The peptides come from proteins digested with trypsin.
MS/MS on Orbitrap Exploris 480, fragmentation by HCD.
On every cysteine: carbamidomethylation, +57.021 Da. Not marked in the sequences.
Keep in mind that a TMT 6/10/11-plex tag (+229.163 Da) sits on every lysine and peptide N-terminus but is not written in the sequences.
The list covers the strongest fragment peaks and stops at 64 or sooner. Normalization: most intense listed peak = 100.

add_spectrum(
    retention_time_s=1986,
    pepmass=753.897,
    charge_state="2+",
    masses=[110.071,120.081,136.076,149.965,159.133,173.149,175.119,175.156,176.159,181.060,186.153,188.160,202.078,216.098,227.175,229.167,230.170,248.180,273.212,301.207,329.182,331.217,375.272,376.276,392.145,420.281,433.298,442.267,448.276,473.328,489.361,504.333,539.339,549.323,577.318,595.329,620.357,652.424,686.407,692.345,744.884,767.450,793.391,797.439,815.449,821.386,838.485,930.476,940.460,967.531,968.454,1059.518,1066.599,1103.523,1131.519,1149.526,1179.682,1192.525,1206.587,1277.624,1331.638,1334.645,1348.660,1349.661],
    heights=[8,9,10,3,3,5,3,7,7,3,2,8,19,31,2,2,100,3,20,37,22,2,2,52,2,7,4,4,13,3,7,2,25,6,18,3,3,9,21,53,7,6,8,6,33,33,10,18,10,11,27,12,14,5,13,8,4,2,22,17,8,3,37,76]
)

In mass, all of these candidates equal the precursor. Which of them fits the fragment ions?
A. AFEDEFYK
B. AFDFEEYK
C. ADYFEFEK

A; AFEDEFYK.

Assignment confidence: high
Peaks accounted for:
immonium F: 120.081
immonium Y: 136.076
tag ion: 230.170
a1: 273.212
b1: 301.207
y1: 376.276
internal-FED: 392.145
a2: 420.281
b2: 448.276
y2: 539.339
a3: 549.323
b3: 577.318
y3: 686.407
b4: 692.345
a5: 793.391
y4-H2O: 797.439
y4: 815.449
b5: 821.386
y5: 930.476
a6: 940.460
b6: 968.454
y6: 1059.518
a7: 1103.523
b7: 1131.519
y7: 1206.587